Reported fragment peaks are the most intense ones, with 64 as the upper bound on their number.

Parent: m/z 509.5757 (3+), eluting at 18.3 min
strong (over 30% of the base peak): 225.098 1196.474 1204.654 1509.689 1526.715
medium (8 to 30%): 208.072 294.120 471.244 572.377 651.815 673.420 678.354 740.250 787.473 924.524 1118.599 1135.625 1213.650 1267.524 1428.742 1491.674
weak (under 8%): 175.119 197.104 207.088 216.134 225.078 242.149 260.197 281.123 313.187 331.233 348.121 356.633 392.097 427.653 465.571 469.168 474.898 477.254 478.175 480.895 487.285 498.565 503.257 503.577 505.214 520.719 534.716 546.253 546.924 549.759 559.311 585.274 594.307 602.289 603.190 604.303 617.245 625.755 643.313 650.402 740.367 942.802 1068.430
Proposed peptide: SHS(+79.97)PNHNTLQALK
Estimated confidence: 99%
Molecular formula: C61H100N21O23P; Calculated monoisotopic mass: 1525.7039 Da; Precursor mass error: +0.9 ppm; Intensity explained: 64%; Cleavages seen: 9 of 12; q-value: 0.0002; Observed mass: 1525.705 Da; Order not fixed by the main ion series: S1-H2, P4-N5, L12-K13
Fragment assignments:
- precursor, 1526.72
- b_2, 225.10
- b_10, 1196.47
- y_11-H3PO4, 1204.65
- b_11, 1267.52
- y_6, 673.42
- y_7, 787.47
- y_8, 924.52
- y_10, 1135.63
- y_10-NH3, 1118.60
- b_3-H3PO4, 294.12
- b_6, 740.25
- y_5, 572.38
- y_11(2+), 651.82
- b_8(2+), 478.18
- b_5, 603.19
- b_3, 392.10
- b_11-NH3(2+), 625.76
- b_7(2+), 427.65
- b_11-H3PO4(2+), 585.27
- y_3, 331.23
- b_9(2+), 534.72
- precursor-H2O(3+), 503.58
- b_10-H3PO4(2+), 549.76
- a_2, 197.10
- y_10-H2O(2+), 559.31
- b_5-H3PO4, 505.21
- internal-LQ, 242.15
- b_9, 1068.43
- y_2, 260.20
- internal-LQA, 313.19
- b_8-H2O(2+), 469.17
- b_2-H2O, 207.09

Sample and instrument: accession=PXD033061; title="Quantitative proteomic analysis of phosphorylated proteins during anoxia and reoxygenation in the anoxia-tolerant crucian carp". Source species: Carassius carassius. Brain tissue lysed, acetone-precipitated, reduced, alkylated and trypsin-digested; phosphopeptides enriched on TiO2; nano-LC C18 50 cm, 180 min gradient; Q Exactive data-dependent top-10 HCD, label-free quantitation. Sample details: material: brain; extract: phosphopeptides (TiO2 enrichment). The peptides come from proteins digested with trypsin. MS instrument: Q Exactive.